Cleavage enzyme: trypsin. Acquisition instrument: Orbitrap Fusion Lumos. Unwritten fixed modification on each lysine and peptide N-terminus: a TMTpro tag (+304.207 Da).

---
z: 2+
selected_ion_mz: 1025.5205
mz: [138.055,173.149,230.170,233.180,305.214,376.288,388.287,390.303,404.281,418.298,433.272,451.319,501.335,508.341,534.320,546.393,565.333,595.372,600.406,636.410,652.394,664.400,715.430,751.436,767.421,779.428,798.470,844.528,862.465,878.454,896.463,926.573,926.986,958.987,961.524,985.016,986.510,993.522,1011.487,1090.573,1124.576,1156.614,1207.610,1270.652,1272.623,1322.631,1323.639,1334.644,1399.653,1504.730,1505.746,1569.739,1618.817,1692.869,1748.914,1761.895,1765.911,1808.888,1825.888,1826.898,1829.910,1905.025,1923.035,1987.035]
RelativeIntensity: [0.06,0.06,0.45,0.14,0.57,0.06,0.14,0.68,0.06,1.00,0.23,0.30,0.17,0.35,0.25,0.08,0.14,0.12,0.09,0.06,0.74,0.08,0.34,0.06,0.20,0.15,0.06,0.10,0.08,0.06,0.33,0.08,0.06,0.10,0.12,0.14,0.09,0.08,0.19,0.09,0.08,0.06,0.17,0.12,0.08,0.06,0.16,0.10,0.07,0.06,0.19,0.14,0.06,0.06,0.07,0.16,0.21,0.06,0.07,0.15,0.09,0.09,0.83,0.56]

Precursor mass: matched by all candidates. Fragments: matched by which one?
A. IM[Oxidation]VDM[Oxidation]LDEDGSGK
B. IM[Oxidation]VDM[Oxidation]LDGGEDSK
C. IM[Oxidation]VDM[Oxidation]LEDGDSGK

The answer is A, IM[Oxidation]VDM[Oxidation]LDEDGSGK. How many b and y ions does each candidate match? 12 for A, 8 for B and 10 for C.

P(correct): 99%
Peaks accounted for: intact tag at 305.214 | a(1) at 390.303 | b(1) at 418.298 | y(1) at 451.319 | b(2)-CH4SO at 501.335 | y(2) at 508.341 | b(2) at 565.333 | y(3) at 595.372 | b(3)-CH4SO at 600.406 | a(3) at 636.410 | y(4) at 652.394 | b(3) at 664.400 | b(4)-CH4SO at 715.430 | a(4) at 751.436 | y(5) at 767.421 | b(4) at 779.428 | b(5)-CH4SO at 862.465 | y(6)-H2O at 878.454 | y(6) at 896.463 | parent-CH4SO 2+ at 993.522 | y(7) at 1011.487 | b(7)-CH4SO at 1090.573 | y(8) at 1124.576 | y(9)-CH4SO at 1207.610 | y(10)-CH4SO at 1322.631 | b(9)-CH4SO at 1334.644